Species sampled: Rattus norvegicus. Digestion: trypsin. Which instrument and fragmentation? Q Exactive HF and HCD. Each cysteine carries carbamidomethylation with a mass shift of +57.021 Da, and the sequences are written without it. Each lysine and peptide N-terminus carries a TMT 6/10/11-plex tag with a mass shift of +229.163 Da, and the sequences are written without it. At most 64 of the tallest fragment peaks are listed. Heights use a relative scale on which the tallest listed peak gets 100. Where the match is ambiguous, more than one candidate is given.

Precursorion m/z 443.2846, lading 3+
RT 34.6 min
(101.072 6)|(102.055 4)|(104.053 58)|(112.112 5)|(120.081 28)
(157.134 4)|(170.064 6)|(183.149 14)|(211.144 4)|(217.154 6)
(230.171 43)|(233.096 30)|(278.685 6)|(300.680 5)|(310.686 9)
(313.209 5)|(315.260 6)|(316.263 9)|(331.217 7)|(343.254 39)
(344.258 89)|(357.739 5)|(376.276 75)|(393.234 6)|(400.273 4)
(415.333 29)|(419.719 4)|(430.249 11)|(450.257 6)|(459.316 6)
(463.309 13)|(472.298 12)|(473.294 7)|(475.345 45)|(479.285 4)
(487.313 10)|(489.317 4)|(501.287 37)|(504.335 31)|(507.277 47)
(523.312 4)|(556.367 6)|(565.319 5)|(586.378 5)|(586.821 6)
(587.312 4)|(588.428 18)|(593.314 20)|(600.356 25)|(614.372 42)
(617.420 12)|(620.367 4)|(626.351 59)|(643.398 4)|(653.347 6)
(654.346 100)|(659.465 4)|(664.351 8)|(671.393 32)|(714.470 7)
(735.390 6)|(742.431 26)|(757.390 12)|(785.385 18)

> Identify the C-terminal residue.
Lysine [K].

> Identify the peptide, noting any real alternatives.
AEALPLQK
Conf.: very strong

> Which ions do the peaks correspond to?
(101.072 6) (immonium Q)|(102.055 4) (immonium E)|(104.053 58) (none)|(112.112 5) (none)|(120.081 28) (none)
(157.134 4) (none)|(170.064 6) (none)|(183.149 14) (none)|(211.144 4) (none)|(217.154 6) (none)
(230.171 43) (cleaved tag)|(233.096 30) (none)|(278.685 6) (none)|(300.680 5) (none)|(310.686 9) (none)
(313.209 5) (none)|(315.260 6) (none)|(316.263 9) (none)|(331.217 7) (none)|(343.254 39) (none)
(344.258 89) (none)|(357.739 5) (y4²⁺)|(376.276 75) (y1)|(393.234 6) (none)|(400.273 4) (none)
(415.333 29) (none)|(419.719 4) (none)|(430.249 11) (b2)|(450.257 6) (none)|(459.316 6) (none)
(463.309 13) (none)|(472.298 12) (none)|(473.294 7) (a3)|(475.345 45) (none)|(479.285 4) (none)
(487.313 10) (y2-NH3)|(489.317 4) (none)|(501.287 37) (b3)|(504.335 31) (y2)|(507.277 47) (none)
(523.312 4) (none)|(556.367 6) (none)|(565.319 5) (none)|(586.378 5) (a4)|(586.821 6) (none)
(587.312 4) (none)|(588.428 18) (none)|(593.314 20) (none)|(600.356 25) (none)|(614.372 42) (b4)
(617.420 12) (y3)|(620.367 4) (none)|(626.351 59) (none)|(643.398 4) (none)|(653.347 6) (none)
(654.346 100) (none)|(659.465 4) (none)|(664.351 8) (none)|(671.393 32) (none)|(714.470 7) (y4)
(735.390 6) (none)|(742.431 26) (none)|(757.390 12) (none)|(785.385 18) (none)